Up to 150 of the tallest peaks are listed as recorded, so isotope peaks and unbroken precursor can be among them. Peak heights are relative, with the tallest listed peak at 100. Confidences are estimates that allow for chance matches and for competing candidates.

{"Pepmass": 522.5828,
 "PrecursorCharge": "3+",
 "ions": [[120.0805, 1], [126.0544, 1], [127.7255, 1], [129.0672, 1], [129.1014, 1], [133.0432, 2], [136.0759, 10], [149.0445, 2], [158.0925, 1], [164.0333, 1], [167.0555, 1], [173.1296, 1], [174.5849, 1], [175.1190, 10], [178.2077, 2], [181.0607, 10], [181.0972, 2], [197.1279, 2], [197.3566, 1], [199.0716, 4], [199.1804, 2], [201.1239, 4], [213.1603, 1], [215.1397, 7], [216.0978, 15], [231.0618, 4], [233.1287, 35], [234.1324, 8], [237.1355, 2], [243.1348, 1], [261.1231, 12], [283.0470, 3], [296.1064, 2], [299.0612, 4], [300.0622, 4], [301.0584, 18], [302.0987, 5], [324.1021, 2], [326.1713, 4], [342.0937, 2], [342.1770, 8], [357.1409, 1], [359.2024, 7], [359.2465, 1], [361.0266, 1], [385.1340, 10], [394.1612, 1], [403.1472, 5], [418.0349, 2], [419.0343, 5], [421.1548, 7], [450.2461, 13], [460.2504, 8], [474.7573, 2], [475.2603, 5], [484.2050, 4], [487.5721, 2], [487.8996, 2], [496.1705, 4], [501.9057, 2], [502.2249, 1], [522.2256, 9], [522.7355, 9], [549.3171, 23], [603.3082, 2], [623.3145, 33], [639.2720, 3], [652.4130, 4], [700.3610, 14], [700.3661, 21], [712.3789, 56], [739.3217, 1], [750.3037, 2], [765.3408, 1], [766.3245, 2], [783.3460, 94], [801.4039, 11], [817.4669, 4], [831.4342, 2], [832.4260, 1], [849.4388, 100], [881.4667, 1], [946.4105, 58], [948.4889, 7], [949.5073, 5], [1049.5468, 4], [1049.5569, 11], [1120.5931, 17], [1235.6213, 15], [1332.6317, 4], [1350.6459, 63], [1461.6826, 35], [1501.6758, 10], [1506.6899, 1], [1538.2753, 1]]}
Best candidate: SQDDATVHYVFQR
How sure: 99%
Not ruled out: none
Mods: none; Formula: C68H100N20O23; Calculated mass: 1564.7270 Da; Mass error: -0.3 ppm; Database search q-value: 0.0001; Order not shown by the fragments: S1-Q2, F11-Q12
Identified fragments: imm. F (120.0805); imm. Y (136.0759); y1-17 (158.0925); int. TV-28 (173.1296); y1 (175.1190); b2-17 (199.0716); int. TV (201.1239); b2 (216.0978); int. DD (231.0618); int. VH (237.1355); int. DDA (302.0987); int. DDAT (403.1472); y3 (450.2461); y7^2 (474.7573); y4 (549.3171); y5 (712.3789); y6 (849.4388); y8 (1049.5569); y9 (1120.5931); y10 (1235.6213); y11-18 (1332.6317); y11 (1350.6459); y12-17 (1461.6826)

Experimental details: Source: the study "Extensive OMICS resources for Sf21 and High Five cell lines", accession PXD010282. The study covers Spodoptera frugiperda and Trichoplusia ni. Conditions of this sample: strain: High Five; material: cells; extract: tryptic peptides, high pH reversed-phase prefractionated; method: MaxQuant Andromeda peak list, HCD FTMS. Protease used: trypsin. Peaks come from MaxQuant's processed lists, in which most multiply charged fragments are given as 1+.